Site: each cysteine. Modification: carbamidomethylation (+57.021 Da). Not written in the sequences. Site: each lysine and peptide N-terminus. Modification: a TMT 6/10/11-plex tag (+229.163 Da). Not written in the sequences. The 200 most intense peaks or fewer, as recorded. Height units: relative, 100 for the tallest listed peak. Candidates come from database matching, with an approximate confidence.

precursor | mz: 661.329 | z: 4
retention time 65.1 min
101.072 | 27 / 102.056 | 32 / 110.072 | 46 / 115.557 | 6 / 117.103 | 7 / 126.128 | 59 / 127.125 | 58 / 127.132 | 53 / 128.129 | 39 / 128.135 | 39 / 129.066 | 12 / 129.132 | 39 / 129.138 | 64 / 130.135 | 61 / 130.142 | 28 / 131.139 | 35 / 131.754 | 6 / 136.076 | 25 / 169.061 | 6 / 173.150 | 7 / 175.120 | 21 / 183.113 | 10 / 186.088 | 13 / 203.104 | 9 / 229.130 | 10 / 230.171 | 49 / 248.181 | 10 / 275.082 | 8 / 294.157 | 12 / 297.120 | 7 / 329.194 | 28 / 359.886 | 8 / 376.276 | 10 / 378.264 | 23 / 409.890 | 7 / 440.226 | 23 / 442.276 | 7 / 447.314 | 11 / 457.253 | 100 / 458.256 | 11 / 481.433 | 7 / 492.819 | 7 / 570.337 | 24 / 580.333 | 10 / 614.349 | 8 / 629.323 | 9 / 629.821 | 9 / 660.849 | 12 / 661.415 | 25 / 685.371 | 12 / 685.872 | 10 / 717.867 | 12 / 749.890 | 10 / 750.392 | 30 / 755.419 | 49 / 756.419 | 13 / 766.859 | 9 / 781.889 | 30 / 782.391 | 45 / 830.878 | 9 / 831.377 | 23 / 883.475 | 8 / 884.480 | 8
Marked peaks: 457.253 -> y4 | 129.138 -> reporter ion | 130.135 -> reporter ion | 126.128 -> reporter ion | 127.125 -> reporter ion | 127.132 -> reporter ion | 755.419 -> y7 | 230.171 -> tag ion | 782.391 -> b10-H3PO4²⁺ isotope | 128.135 -> reporter ion | 128.129 -> reporter ion | 129.132 -> reporter ion | 131.139 -> reporter ion | 102.056 -> immonium E | 781.889 -> b10-H3PO4²⁺ | 130.142 -> reporter ion | 101.072 -> immonium Q | 570.337 -> y5 | 378.264 -> b3-H3PO4²⁺ | 440.226 -> y4-NH3 | 756.419 -> y7 isotope | 129.066 -> y1-H2O | 458.256 -> y4 isotope | 580.333 -> b6-H3PO4²⁺ | 229.130 -> y4²⁺ | 629.821 -> b6²⁺ isotope | 629.323 -> b6²⁺ | 830.878 -> b10²⁺ | 883.475 -> y8 | 884.480 -> y8 isotope | 275.082 -> int(CGG)
Leading candidate: KVS(+79.97)M(+15.99)EQCGGEVQGQIPGRQ - 0.90
Modifications: phosphorylation on S3 and oxidation on M4
Formula: C100[13C]8H183N30[15N]2O38PS2
Bond coverage: 6 of 18
Protein: DLG associated protein 4 (Dlgap4, I1E4X0)
Location: 226-244
Species: Mus musculus
Neutral mass: 2641.287 Da

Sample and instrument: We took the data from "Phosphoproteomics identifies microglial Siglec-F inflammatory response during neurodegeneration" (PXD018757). Sample from Mus musculus. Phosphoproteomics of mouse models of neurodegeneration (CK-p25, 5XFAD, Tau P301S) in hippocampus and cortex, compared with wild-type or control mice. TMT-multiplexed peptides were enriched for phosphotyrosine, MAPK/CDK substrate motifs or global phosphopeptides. Conditions of this sample: method: TMT labelled, phosphopeptide enrichment, LC-MS/MS. Proteins were subjected to digestion with trypsin. For these spectra the fragmentation method was HCD.